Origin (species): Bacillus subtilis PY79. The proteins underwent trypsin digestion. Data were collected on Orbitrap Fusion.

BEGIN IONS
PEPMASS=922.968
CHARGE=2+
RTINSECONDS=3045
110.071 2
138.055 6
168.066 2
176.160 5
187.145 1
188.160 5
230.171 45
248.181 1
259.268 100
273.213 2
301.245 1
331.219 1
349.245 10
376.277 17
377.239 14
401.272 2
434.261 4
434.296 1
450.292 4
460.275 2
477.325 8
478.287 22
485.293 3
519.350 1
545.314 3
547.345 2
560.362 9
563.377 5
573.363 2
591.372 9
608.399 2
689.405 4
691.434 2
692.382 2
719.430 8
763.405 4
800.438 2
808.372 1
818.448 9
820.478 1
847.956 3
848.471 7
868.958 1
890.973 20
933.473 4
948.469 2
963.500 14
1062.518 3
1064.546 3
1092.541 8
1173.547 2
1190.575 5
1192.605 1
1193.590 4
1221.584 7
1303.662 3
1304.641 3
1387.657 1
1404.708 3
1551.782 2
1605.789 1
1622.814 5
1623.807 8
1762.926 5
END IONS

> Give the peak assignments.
{"y1 +K[+229.1629]": 376.277, "y2 +T": 477.325, "b1 +[+229.1629]-F": 377.239, "b2 +T": 478.287, "b3 +I": 591.372, "b4 +Q": 719.430, "b5 +E": 848.471, "b6 +D": 963.500, "b7 +E": 1092.541, "b8 +E": 1221.584, "y3-CH4SO": 560.362, "y4-CH4SO": 689.405, "y5-CH4SO": 818.448, "y6-CH4SO": 933.473, "y7-CH4SO": 1062.518, "y8-CH4SO": 1190.575, "y9-CH4SO": 1303.662, "y10-CH4SO": 1404.708, "b2-H2O": 460.275, "b3-H2O": 573.363, "a1": 349.245, "a2": 450.292, "a3": 563.377, "a4": 691.434, "a5": 820.478, "a7": 1064.546, "a8": 1193.590, "precursor-CH4SO++": 890.973, "whole tag": 230.171}

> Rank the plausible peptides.
[+229.1629]-FTIQEDEEM[+15.9949]TK[+229.1629] (very strong)

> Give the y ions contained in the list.
y1 and y2.

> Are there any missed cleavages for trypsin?
None.

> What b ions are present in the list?
b1, b2, b3, b4, b5, b6, b7 and b8.

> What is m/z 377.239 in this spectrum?
mz=377.239; ion=b1; description=the first residue (F), charge 1+